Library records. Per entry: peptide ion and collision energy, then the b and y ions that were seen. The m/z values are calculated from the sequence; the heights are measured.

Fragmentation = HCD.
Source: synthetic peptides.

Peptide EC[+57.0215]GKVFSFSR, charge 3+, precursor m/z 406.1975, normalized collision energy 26
175.119   5% "y1"
205.113   5% "y3(2+)"
248.629   5% "y4(2+)"
262.151   25% "y2"
290.081   2% "b2"
322.164   5% "y5(2+)"
409.219   44% "y3"
435.745   5% "y7(2+)"
464.256   31% "y8(2+)"
496.251   100% "y4"
544.271   17% "y9(2+)"
574.265   2% "b5"
643.320   32% "y5"
742.388   16% "y6"

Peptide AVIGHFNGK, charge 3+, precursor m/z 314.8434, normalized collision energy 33
147.113   40% "y1"
171.113   29% "b2"
204.134   58% "y2"
301.656   60% "y5(2+)"
318.177   54% "y3"
330.167   47% "y6(2+)"
386.709   8% "y7(2+)"
465.246   100% "y4"
602.305   18% "y5"
659.326   54% "y6"

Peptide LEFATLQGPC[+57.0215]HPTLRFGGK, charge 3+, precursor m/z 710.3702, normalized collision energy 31
131.081   5% "y3(2+)"
147.113   18% "y1"
204.134   6% "y2"
243.134   100% "b2"
261.156   3% "y3"
390.202   21% "b3"
408.224   7% "y4"
438.259   4% "y8(2+)"
461.239   5% "b4"
506.788   5% "y9(2+)"
562.287   4% "b5"
564.325   7% "y5"
586.803   5% "y10(2+)"
635.330   16% "y11(2+)"
663.840   57% "y12(2+)"
676.327   5% "b12(2+)"
727.870   19% "y13(2+)"
784.412   41% "y14(2+)"
834.936   61% "y15(2+)"
870.454   39% "y16(2+)"
875.510   41% "y8"
934.977   14% "b16(2+)"
943.988   72% "y17(2+)"
957.504   6% "b9"
1008.510   18% "y18(2+)"
1012.569   7% "y9"
1269.652   5% "y11"
1326.674   16% "y12"

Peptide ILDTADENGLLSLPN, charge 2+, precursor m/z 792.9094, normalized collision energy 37
133.061   8% "y1"
227.175   3% "b2"
230.114   100% "y2"
342.202   3% "b3"
343.198   3% "y3"
443.250   2% "b4"
514.287   2% "b5"
629.314   2% "b6"
929.421   5% "b9"

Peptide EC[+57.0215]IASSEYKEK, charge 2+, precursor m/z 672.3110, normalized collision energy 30
147.113   27% "y1"
276.155   16% "y2"
290.081   82% "b2"
403.165   23% "b3"
404.250   22% "y3"
471.232   12% "y8(2+)"
527.774   11% "y9(2+)"
567.314   17% "y4"
607.790   24% "y10(2+)"
783.388   29% "y6"
870.420   94% "y7"
941.457   100% "y8"
1054.542   55% "y9"

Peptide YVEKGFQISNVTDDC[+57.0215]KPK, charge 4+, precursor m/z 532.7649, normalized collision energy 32
147.113   21% "y1"
244.166   44% "y2"
263.139   30% "b2"
266.649   11% "y4(2+)"
324.163   9% "y5(2+)"
372.261   8% "y3"
381.676   11% "y6(2+)"
392.182   6% "b3"
426.716   19% "b7(2+)"
432.200   34% "y7(2+)"
481.734   15% "y8(2+)"
483.258   8% "b8(2+)"
526.774   6% "b9(2+)"
532.291   30% "y4"
538.756   20% "y9(2+)"
577.298   7% "b5"
579.626   10% "y15(3+)"
582.272   52% "y10(2+)"
583.796   13% "b10(2+)"
622.640   16% "y16(3+)"
633.330   12% "b11(2+)"
638.814   17% "y11(2+)"
647.318   30% "y5"
655.663   15% "y17(3+)"
724.366   12% "b6"
762.345   75% "y6"
804.888   14% "y14(2+)"
852.425   30% "b7"
863.393   100% "y7"
868.935   7% "y15(2+)"
962.461   18% "y8"
965.509   8% "b8"
1076.504   9% "y9"
1163.536   8% "y10"

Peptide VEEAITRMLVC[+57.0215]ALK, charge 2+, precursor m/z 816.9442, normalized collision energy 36
147.113   100% "y1"
229.118   77% "b2"
260.197   54% "y2"
331.234   12% "y3"
358.161   17% "b3"
400.219   17% "b7(2+)"
429.198   13% "b4"
491.265   35% "y4"
799.431   11% "b7"
930.471   28% "b8"
1043.555   44% "b9"
1142.624   56% "b10"
1275.728   11% "y11"
1302.654   14% "b11"
1373.692   34% "b12"

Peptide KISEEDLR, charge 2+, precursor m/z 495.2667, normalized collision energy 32
175.119   6% "y1"
242.186   5% "b2"
288.203   66% "y2"
329.218   1% "b3"
403.230   3% "y3"
458.261   1% "b4"
532.273   6% "y4"
587.304   1% "b5"
661.315   6% "y5"
702.330   14% "b6"
748.347   100% "y6"
815.415   1% "b7"
861.431   42% "y7"

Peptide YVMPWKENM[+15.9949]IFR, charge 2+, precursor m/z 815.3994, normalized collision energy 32
175.119   10% "y1"
263.139   100% "b2"
322.187   6% "y2"
394.180   4% "b3"
435.271   4% "y3"
477.247   10% "y7(2+)"
491.232   2% "b4"
570.287   16% "y8(2+)"
582.307   2% "y4"
618.813   90% "y9(2+)"
684.334   41% "y10(2+)"
696.350   10% "y5"
733.868   3% "y11(2+)"
825.392   30% "y6"
934.449   2% "b7"
953.487   36% "y7"
1139.567   17% "y8"
1236.619   50% "y9"
1367.660   10% "y10"

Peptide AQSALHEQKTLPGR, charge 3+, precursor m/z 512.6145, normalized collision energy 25
165.100   1% "y3(2+)"
175.119   1% "y1"
200.103   23% "b2"
221.642   1% "y4(2+)"
232.140   1% "y2"
272.166   1% "y5(2+)"
287.135   3% "b3"
329.193   8% "y3"
336.214   1% "y6(2+)"
358.172   1% "b4"
400.243   2% "y7(2+)"
433.212   1% "b8(2+)"
442.277   2% "y4"
464.764   1% "y8(2+)"
471.256   1% "b5"
497.259   1% "b9(2+)"
533.294   9% "y9(2+)"
543.325   6% "y5"
547.783   2% "b10(2+)"
589.836   7% "y10(2+)"
604.325   1% "b11(2+)"
608.315   1% "b6"
625.354   11% "y11(2+)"
668.870   100% "y12(2+)"
671.420   1% "y6"
681.362   1% "b13(2+)"
732.900   1% "y13(2+)"
737.358   1% "b7"
799.478   1% "y7"
865.416   1% "b8"
928.521   1% "y8"
993.511   1% "b9"
1065.580   1% "y9"

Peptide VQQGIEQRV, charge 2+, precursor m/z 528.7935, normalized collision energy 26
228.134   55% "b2"
274.187   5% "y2"
356.193   10% "b3"
402.246   10% "y3"
413.214   4% "b4"
415.230   11% "y7(2+)"
470.254   20% "b8(2+)"
479.259   11% "y8(2+)"
526.298   3% "b5"
531.289   24% "y4"
644.373   6% "y5"
655.341   1% "b6"
701.394   51% "y6"
829.453   100% "y7"
957.511   2% "y8"

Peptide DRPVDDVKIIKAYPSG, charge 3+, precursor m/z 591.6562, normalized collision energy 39
163.071   4% "y2"
260.124   49% "y3"
272.135   14% "b2"
349.659   1% "b6(2+)"
423.187   8% "y4"
463.241   1% "b8(2+)"
468.257   8% "b4"
488.795   3% "y9(2+)"
519.783   10% "b9(2+)"
576.325   2% "b10(2+)"
583.283   33% "b5"
622.320   6% "y6"
640.372   1% "b11(2+)"
675.891   3% "b12(2+)"
698.310   100% "b6"
735.404   9% "y7"
757.422   3% "b13(2+)"
797.379   26% "b7"
848.488   5% "y8"
925.474   10% "b8"
976.583   1% "y9"
1038.558   2% "b9"
1151.642   1% "b10"